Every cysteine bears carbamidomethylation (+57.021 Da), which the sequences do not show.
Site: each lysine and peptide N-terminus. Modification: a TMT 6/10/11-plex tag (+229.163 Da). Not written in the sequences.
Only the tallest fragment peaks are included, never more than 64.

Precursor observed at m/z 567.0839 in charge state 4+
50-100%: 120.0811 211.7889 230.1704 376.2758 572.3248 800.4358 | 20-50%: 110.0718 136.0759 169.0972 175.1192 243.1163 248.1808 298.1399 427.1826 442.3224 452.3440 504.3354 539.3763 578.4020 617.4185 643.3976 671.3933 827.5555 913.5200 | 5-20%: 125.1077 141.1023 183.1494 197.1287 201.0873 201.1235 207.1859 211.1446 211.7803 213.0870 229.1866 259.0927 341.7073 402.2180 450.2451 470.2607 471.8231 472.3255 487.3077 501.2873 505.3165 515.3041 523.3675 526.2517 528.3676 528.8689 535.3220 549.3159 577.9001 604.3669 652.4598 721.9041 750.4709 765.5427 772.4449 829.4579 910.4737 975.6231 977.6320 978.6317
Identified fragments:
y1: 376.2758
y2: 504.3354
y3: 617.4185
y5: 827.5555
b2: 402.2180
b3: 515.3041
b4: 572.3248
b5: 671.3933
b6: 800.4358
b7: 913.5200
a3: 487.3077
a5: 643.3976
a6: 772.4449
int. PAE: 298.1399
int. PAEE: 427.1826
int. PAEEV: 526.2517
whole tag: 230.1704
Candidates, best first:
1) GDLGVELPAEEVPILQK | firm
Mods: only the fixed ones
Formula: C97[13C]8H175N21[15N]2O31
Calculated mass: 2264.3033 Da
Cleavages seen: 10 of 16
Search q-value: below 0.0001
Source protein: Pyruvate kinase (Synpcc7942_0098, Q31S39)
Observed mass: 2264.306 Da

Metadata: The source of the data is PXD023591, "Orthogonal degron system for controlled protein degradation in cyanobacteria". Source organism: Synechococcus elongatus PCC 7942 = FACHB-805. Conditions of this sample: strain: PCC 7942; method: TMT labelling, nanoLC-MS/MS Q Exactive HF-X, HCD DDA; mixed conditions: uninduced, 2 h induced, 4 h induced degron system (3 replicates each). The enzyme used for digestion was trypsin.